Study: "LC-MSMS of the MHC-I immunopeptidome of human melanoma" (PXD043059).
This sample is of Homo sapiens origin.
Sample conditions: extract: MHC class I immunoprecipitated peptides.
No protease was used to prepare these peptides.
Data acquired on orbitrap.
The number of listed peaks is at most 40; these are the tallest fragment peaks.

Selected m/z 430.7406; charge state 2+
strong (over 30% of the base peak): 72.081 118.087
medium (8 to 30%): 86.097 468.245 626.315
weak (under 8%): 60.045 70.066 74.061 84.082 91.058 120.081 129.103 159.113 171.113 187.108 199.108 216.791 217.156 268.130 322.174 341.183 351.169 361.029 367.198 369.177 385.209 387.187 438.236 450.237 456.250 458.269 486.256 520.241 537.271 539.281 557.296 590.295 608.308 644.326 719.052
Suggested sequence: TPTSVASVV
Reliability: confident, 98%
Modified residues: none
Chemical formula: C37H65N9O14
Calculated monoisotopic mass: 859.4651 Da
Mass error: +1.8 ppm
Matched intensity: 80%
Backbone bonds with an ion: 6 of 8
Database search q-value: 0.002
Organism: Homo sapiens
Measured neutral mass: 859.467 Da
Residues whose order the peaks leave open: T1-P2, T3-S4
What each peak is: y1+ = 118.09, y2+ = 217.16, b2+ = 199.11, b4+ = 387.19, b5+ = 486.26, b6+ = 557.30, b7+ = 644.33, b4-H2O+ = 369.18, b5-H2O+ = 468.25, b6-H2O+ = 539.28, b7-H2O+ = 626.32, a1+ = 74.06, a2+ = 171.11, internal SV-CO = 159.11, internal SV = 187.11, internal PTSV = 385.21, internal PTSVA = 456.25, imm. S = 60.05, imm. P = 70.07, imm. V = 72.08